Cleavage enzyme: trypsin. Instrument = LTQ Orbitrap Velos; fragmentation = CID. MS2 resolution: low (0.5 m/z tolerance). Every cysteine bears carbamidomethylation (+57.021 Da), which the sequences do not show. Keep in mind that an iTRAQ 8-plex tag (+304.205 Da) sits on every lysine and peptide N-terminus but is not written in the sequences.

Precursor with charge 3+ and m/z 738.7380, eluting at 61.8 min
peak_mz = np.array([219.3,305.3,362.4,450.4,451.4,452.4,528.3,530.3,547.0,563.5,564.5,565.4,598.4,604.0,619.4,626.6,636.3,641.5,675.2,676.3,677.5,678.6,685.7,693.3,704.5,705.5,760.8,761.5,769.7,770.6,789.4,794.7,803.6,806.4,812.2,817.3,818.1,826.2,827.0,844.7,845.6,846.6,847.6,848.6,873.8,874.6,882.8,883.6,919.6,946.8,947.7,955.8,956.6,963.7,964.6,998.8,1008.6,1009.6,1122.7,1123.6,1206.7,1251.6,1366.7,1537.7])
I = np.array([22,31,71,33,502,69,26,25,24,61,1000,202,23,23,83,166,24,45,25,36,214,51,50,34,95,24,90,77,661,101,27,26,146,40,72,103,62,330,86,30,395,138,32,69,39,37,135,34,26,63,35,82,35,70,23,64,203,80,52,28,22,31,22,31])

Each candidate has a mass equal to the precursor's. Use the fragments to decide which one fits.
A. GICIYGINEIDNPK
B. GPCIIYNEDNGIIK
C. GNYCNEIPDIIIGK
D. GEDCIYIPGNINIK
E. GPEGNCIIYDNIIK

Answer: B
Number of matched b and y ions: 2 for A, 17 for B, 4 for C, 5 for D and 6 for E.

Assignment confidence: 99%
Annotation: y2 564.5, b11^2+ 769.7, y1 451.4, b5 845.6, b12^2+ 826.2, y3 677.5, b6 1008.6, y2 iso1 565.4, b8^2+ 626.6, b5 iso1 846.6, b13^2+ 882.8, b12-H2O^2+ 817.3, a4 704.5, b11-H2O^2+ or b11-NH3^2+ 760.8, b3 619.4, b6 iso1 1009.6, b1 362.4, y6 963.7, y5 848.6, y1 iso1 452.4, b7 1122.7, y3 iso1 678.6, y9^2+ 685.7, b8 1251.6, b11 1537.7, b7 iso1 1123.6, y7^2+ 547.0, y8^2+ 604.0, y6 iso1 964.6, b9 1366.7, y8 1206.7